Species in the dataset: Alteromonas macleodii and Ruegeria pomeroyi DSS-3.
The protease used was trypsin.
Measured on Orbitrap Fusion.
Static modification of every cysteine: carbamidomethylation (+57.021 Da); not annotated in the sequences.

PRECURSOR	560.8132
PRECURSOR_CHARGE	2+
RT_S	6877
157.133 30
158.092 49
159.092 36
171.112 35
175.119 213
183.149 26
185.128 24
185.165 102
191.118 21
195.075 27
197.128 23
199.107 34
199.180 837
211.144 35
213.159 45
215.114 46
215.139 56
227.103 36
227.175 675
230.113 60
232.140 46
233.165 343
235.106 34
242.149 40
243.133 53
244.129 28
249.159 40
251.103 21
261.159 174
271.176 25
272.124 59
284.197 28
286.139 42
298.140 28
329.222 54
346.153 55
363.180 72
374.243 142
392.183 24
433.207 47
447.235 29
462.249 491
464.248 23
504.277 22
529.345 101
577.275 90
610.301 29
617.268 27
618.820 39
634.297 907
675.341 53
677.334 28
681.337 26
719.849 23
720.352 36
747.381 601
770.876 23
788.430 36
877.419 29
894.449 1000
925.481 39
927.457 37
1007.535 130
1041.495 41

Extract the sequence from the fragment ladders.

The precursor, m/z 560.8132 with charge state 2+, has neutral mass 1119.612 Da.

y-ion series, C-terminus onward, starting at 19.018 (water plus a proton):
y1 175.119: +156.101 = R
y2 232.140: +57.021 = G
y3 363.180: +131.040 = M
y4 462.249: +99.069 = V
y5 577.275: +115.026 = D
y6 634.297: +57.022 = G
y7 747.381: +113.084 = L/I
y8 894.449: +147.068 = F
y9 1007.535: +113.086 = L/I
Interval from the last y ion to the full peptide (MH+): 113.08 = L/I

b ladder, starting at 1.007 for a proton, read from the N-terminus:
b2 227.175: +226.168 = maybe L/I + L/I
b3 374.243: +147.068 = F

This spectrum was matched to ILFLGDVMGR, which has a computed mass of 1119.611 Da. Telling L from I takes more than these masses.

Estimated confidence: 99%
Fragment ions:
ion	m/z
y1-NH3	158.092
internal LG	171.112
y1	175.119
a2	199.180
y2-NH3	215.114
b2	227.175
y2	232.140
internal LF-CO	233.165
internal LF	261.159
internal GDV	272.124
internal LGD	286.139
y3-NH3	346.153
y3	363.180
b3	374.243
internal FLGD	433.207
y4	462.249
y5	577.275
y6-NH3	617.268
y6	634.297
y7	747.381
y8-NH3	877.419
y8	894.449
y9	1007.535